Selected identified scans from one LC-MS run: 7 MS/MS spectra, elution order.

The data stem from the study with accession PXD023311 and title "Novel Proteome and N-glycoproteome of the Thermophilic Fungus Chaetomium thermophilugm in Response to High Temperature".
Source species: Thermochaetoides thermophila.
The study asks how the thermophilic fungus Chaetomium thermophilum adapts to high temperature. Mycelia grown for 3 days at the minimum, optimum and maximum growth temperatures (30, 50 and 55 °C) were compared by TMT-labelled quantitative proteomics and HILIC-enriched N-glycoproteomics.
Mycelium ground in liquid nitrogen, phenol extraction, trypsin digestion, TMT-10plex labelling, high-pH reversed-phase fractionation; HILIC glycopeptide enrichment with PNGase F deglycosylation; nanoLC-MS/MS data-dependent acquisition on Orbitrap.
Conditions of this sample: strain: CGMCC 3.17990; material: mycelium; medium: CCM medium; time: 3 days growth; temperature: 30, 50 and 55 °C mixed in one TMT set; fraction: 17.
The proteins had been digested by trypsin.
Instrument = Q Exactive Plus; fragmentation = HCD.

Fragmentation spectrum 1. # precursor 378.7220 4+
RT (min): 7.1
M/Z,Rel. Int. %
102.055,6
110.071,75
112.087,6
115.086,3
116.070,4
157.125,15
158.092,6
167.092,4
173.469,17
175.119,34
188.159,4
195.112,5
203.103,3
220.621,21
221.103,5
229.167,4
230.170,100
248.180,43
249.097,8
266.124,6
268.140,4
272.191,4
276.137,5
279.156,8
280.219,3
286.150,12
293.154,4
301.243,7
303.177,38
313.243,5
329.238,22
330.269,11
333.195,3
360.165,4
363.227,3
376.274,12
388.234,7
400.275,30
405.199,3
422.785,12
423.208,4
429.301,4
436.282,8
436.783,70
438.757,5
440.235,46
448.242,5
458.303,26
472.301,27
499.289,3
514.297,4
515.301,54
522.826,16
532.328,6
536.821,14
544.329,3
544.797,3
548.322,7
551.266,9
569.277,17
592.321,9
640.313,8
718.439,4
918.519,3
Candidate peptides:
1. [+229.1629]-VADK[+229.1629]AEHQR, very high
Annotated peaks: 175.12 -> y1; 303.18 -> y2; 440.24 -> y3; 220.62 -> y3^2; 569.28 -> y4; 640.31 -> y5; 499.29 -> y6^2; 333.20 -> y6^3; 592.32 -> y8^2; 329.24 -> b1; 400.28 -> b2; 515.30 -> b3; 436.78 -> b4^2; 472.30 -> b5^2; 536.82 -> b6^2; 158.09 -> y1-NH3; 286.15 -> y2-NH3; 423.21 -> y3-NH3; 551.27 -> y4-H2O; 276.14 -> y4-H2O^2; 301.24 -> a1; 266.12 -> internal-HQ; 429.30 -> internal-K[+229.1629]A; 544.33 -> internal-ADK[+229.1629]; 102.06 -> immonium E; 110.07 -> immonium H; 112.09 -> immonium R-NH3; 230.17 -> intact tag

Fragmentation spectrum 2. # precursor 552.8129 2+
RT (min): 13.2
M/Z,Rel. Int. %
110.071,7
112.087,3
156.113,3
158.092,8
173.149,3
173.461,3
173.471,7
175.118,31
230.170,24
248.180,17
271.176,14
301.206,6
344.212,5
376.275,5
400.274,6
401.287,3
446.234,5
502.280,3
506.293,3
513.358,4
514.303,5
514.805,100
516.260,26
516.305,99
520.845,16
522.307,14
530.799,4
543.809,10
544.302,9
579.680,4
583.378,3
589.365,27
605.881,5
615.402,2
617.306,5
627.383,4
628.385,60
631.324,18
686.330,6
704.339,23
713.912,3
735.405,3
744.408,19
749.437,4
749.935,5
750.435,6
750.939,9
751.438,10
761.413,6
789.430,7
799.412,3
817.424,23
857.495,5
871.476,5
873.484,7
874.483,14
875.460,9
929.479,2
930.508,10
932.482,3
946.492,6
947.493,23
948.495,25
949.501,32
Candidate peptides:
1. [+229.1629]-NGDTSILR, very high
Annotated peaks: 175.12 -> y1; 401.29 -> y3; 589.37 -> y5; 761.41 -> y7; 344.21 -> b1; 516.26 -> b3; 617.31 -> b4; 704.34 -> b5; 817.42 -> b6; 930.51 -> b7; 158.09 -> y1-NH3; 271.18 -> y2-NH3; 686.33 -> b5-H2O; 799.41 -> b6-H2O; 789.43 -> a6; 543.81 -> precursor-H2O^2; 544.30 -> precursor-NH3^2; 112.09 -> immonium R-NH3; 230.17 -> intact tag

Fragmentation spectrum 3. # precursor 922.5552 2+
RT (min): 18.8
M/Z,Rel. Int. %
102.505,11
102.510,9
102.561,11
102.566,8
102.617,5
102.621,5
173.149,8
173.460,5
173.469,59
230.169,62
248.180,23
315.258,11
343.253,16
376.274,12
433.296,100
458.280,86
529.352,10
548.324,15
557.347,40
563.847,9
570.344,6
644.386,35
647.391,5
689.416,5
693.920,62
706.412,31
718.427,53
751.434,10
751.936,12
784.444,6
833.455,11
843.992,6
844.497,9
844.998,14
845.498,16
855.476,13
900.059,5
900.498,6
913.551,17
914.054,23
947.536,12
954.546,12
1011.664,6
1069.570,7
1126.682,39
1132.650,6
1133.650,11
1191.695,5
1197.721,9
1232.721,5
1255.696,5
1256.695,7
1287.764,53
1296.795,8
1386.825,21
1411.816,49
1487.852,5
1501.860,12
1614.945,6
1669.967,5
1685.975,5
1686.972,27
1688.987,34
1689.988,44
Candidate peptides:
1. [+229.1629]-IDVPK[+229.1629]DAVDGK[+229.1629], very high
Annotated peaks: 376.27 -> y1; 433.30 -> y2; 548.32 -> y3; 647.39 -> y4; 718.43 -> y5; 833.46 -> y6; 1287.76 -> y8; 644.39 -> y8^2; 1386.83 -> y9; 693.92 -> y9^2; 1501.86 -> y10; 751.43 -> y10^2; 343.25 -> b1; 458.28 -> b2; 557.35 -> b3; 1011.66 -> b5; 1126.68 -> b6; 563.85 -> b6^2; 1197.72 -> b7; 1296.80 -> b8; 1411.82 -> b9; 706.41 -> b9^2; 315.26 -> a1; 529.35 -> a3; 913.55 -> precursor-H2O^2; 570.34 -> internal-PK[+229.1629]D; 855.48 -> internal-PK[+229.1629]DAVD; 230.17 -> intact tag; 751.94 -> y10^2 iso1; 914.05 -> precursor-H2O^2 iso1

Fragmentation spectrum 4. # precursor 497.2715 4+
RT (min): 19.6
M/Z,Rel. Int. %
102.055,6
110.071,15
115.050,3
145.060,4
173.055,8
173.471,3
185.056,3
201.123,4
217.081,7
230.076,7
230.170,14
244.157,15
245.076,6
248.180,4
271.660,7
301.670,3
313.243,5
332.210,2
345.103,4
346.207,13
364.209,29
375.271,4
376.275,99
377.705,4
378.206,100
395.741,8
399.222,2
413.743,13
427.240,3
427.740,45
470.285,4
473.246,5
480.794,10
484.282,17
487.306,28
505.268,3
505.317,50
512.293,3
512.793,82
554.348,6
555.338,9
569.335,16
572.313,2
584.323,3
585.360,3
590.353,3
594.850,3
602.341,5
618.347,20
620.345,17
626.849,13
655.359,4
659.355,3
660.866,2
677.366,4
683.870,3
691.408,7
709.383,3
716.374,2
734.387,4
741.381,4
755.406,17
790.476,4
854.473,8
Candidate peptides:
1. [+229.1629]-AM[+15.9949]GLHVIGIDGGDEK[+229.1629], very high
Annotated peaks: 376.28 -> y1; 505.32 -> y2; 620.35 -> y3; 677.37 -> y4; 734.39 -> y5; 505.27 -> b3; 618.35 -> b4; 755.41 -> b5; 378.21 -> b5^2; 854.47 -> b6; 427.74 -> b6^2; 484.28 -> b7^2; 512.79 -> b8^2; 569.34 -> b9^2; 626.85 -> b10^2; 655.36 -> b11^2; 683.87 -> b12^2; 741.38 -> b13^2; 487.31 -> y2-H2O; 244.16 -> y2-H2O^2; 301.67 -> y3-H2O^2; 659.36 -> y4-H2O; 716.37 -> y5-H2O; 554.35 -> b4-CH4SO; 691.41 -> b5-CH4SO; 790.48 -> b6-CH4SO; 590.35 -> a4; 115.05 -> internal-GG; 145.06 -> internal-DG-CO; 173.06 -> internal-DG; 217.08 -> internal-DE-CO; 230.08 -> internal-DGG; 245.08 -> internal-DE; 345.10 -> internal-DGGD; 399.22 -> internal-IGID; 102.06 -> immonium E; 110.07 -> immonium H; 230.17 -> intact tag

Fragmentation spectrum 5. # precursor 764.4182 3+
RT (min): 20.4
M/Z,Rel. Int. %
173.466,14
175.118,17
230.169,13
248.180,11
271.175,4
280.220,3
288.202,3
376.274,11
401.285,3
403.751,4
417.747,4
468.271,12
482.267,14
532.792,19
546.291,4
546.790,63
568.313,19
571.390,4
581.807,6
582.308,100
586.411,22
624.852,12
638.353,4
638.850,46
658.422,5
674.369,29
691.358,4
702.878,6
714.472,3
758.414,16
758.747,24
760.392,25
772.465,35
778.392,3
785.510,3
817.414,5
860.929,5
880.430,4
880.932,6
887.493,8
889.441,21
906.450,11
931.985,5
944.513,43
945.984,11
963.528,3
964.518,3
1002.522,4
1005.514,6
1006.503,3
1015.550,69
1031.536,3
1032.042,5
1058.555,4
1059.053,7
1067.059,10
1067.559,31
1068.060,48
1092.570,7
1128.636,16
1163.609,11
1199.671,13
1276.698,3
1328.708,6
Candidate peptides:
1. [+229.1629]-K[+229.1629]SC[+57.0215]EEAIAGDNSGLLLR, very high
Annotated peaks: 175.12 -> y1; 288.20 -> y2; 401.29 -> y3; 571.39 -> y5; 658.42 -> y6; 772.47 -> y7; 887.49 -> y8; 944.51 -> y9; 1015.55 -> y10; 1128.64 -> y11; 1199.67 -> y12; 1328.71 -> y13; 417.75 -> b3^2; 963.53 -> b4; 482.27 -> b4^2; 1092.57 -> b5; 546.79 -> b5^2; 1163.61 -> b6; 582.31 -> b6^2; 1276.70 -> b7; 638.85 -> b7^2; 674.37 -> b8^2; 702.88 -> b9^2; 760.39 -> b10^2; 817.41 -> b11^2; 860.93 -> b12^2; 889.44 -> b13^2; 945.98 -> b14^2; 1002.52 -> b15^2; 271.18 -> y2-NH3; 880.43 -> b13-H2O^2; 880.93 -> b13-NH3^2; 758.41 -> precursor-H2O^3; 758.75 -> precursor-NH3^3; 230.17 -> intact tag

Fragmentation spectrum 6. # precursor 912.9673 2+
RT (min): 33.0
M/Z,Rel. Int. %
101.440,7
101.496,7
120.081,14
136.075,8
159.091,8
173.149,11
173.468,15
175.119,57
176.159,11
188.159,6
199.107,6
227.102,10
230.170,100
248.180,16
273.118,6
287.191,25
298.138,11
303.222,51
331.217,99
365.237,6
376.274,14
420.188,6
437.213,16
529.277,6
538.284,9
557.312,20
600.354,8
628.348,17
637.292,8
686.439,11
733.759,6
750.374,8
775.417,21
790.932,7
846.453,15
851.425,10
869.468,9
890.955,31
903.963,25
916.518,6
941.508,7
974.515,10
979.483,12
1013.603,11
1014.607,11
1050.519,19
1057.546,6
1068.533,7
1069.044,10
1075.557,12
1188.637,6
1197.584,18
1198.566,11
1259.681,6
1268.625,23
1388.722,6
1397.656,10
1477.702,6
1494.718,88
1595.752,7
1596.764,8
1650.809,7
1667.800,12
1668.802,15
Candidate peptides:
1. [+229.1629]-TPEAFAQTLAEFDR, very high
Annotated peaks: 175.12 -> y1; 437.21 -> y3; 637.29 -> y5; 750.37 -> y6; 851.43 -> y7; 979.48 -> y8; 1050.52 -> y9; 1197.58 -> y10; 1268.63 -> y11; 1397.66 -> y12; 1494.72 -> y13; 331.22 -> b1; 557.31 -> b3; 628.35 -> b4; 775.42 -> b5; 846.45 -> b6; 974.52 -> b7; 1075.56 -> b8; 1188.64 -> b9; 1259.68 -> b10; 1388.72 -> b11; 1650.81 -> b13; 273.12 -> y2-NH3; 420.19 -> y3-NH3; 1477.70 -> y13-NH3; 1057.55 -> b8-H2O; 303.22 -> a1; 600.35 -> a4; 903.96 -> precursor-H2O^2; 199.11 -> internal-PE-CO; 227.10 -> internal-PE; 298.14 -> internal-PEA; 120.08 -> immonium F; 230.17 -> intact tag

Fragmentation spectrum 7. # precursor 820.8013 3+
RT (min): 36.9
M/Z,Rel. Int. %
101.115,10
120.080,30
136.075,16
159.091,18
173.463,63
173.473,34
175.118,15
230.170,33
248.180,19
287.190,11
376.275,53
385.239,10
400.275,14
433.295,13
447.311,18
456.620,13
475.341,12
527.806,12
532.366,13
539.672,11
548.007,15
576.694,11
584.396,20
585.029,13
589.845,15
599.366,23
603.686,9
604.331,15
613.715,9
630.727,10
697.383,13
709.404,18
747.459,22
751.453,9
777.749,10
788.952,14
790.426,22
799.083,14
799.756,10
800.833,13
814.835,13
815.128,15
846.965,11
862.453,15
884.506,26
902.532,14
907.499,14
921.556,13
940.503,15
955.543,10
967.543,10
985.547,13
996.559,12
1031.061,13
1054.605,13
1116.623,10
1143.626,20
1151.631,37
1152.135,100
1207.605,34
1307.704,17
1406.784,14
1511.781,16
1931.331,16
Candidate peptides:
1. [+229.1629]-GIQAAVDAVVEYLQQNK[+229.1629]R, very high
Annotated peaks: 175.12 -> y1; 532.37 -> y2; 902.53 -> y5; 589.85 -> y7^2; 1307.70 -> y8; 1406.78 -> y9; 788.95 -> y11^2; 1031.06 -> y16^2; 287.19 -> b1; 400.28 -> b2; 599.37 -> b4; 884.51 -> b7; 955.54 -> b8; 1054.61 -> b9; 1143.63 -> b17^2; 751.45 -> b6-H2O; 815.13 -> precursor-NH3^3; 136.08 -> immonium Y; 230.17 -> intact tag